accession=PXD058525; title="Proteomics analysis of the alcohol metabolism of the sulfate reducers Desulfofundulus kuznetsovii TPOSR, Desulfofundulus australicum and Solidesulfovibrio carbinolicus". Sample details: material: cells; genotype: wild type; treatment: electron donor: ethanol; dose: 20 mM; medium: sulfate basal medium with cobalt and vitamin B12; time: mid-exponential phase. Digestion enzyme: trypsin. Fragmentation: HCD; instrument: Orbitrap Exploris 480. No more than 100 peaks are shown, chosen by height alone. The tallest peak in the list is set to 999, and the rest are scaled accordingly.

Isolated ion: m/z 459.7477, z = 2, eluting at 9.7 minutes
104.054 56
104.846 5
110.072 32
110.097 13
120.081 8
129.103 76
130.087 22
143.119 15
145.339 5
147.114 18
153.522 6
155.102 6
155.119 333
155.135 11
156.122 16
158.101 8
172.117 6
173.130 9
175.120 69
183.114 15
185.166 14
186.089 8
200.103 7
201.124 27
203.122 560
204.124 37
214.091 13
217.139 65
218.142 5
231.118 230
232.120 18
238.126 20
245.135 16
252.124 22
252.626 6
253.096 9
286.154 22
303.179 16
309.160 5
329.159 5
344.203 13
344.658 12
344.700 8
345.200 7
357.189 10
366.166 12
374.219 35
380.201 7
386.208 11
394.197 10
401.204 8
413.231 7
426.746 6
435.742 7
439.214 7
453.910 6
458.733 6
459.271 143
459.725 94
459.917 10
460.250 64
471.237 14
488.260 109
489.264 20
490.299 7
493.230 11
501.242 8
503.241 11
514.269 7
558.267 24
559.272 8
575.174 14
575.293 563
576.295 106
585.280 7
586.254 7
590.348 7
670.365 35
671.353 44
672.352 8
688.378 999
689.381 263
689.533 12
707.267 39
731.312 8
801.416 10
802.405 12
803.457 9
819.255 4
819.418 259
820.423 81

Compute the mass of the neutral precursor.
The m/z less the proton mass (1.00728), all multiplied by 2, is 917.481 Da.

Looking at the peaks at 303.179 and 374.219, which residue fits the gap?
Gap of 71.040 observed, consistent with residue mass 71.037 for alanine (A).

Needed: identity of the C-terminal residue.
Arginine (R)

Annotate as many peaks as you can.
{"175.12": "y1", "303.18": "y2", "374.22": "y3", "488.26": "y4", "575.29": "y5", "688.38": "y6", "819.42": "y7", "231.12": "b2", "344.20": "b3", "286.15": "y2-NH3", "357.19": "y3-NH3", "471.24": "y4-NH3", "558.27": "y5-NH3", "670.37": "y6-H2O", "671.35": "y6-NH3", "801.42": "y7-H2O", "401.20": "y7-H2O^2", "203.12": "a2", "173.13": "internal LS-CO", "183.11": "internal LS-H2O", "186.09": "internal NA", "200.10": "internal AQ", "201.12": "internal LS", "217.14": "internal ML-CO", "245.14": "internal ML", "386.21": "internal LSNA", "104.05": "imm(M)", "204.12": "a2 M+1", "218.14": "internal ML-CO M+1", "232.12": "b2 M+1", "489.26": "y4 M+1", "559.27": "y5-NH3 M+1", "576.30": "y5 M+1", "672.35": "y6-NH3 M+1", "689.38": "y6 M+1", "820.42": "y7 M+1"}

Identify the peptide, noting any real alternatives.
VMLSNAQR
Confidence: 0.99

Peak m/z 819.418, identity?
The peak at m/z 819.418 is the ion y7, which here means the last 7 residues (MLSNAQR), charge 1+.